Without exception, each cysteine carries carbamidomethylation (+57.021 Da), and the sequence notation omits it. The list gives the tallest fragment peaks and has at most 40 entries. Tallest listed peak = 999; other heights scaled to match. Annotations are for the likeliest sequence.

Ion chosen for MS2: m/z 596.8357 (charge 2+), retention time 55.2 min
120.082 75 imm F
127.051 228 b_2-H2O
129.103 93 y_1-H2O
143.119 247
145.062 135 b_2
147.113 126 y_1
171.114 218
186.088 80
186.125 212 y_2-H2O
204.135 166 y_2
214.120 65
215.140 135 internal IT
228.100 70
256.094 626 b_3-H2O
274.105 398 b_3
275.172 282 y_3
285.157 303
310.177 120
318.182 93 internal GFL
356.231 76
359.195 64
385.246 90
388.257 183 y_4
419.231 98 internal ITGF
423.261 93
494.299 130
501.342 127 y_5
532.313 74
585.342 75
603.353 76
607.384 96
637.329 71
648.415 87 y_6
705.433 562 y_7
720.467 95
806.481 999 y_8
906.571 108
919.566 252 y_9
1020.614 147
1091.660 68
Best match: GSEITGFLLAGK (secure)
Modified residues: none
Formula: C54H89N13O17
Theoretical neutral mass: 1191.6499 Da
Intensity explained: 67%
Backbone bonds with an ion: 10 of 11
Source protein: Secretoglobin family 1D member 1 (SCGB1D1, O95968)
Protein positions: 28-39
Organism: Homo sapiens
Measured neutral mass: 1191.657 Da
Order not fixed by the main ion series: G1-S2

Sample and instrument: The sample is from Homo sapiens. Fragmentation by HCD.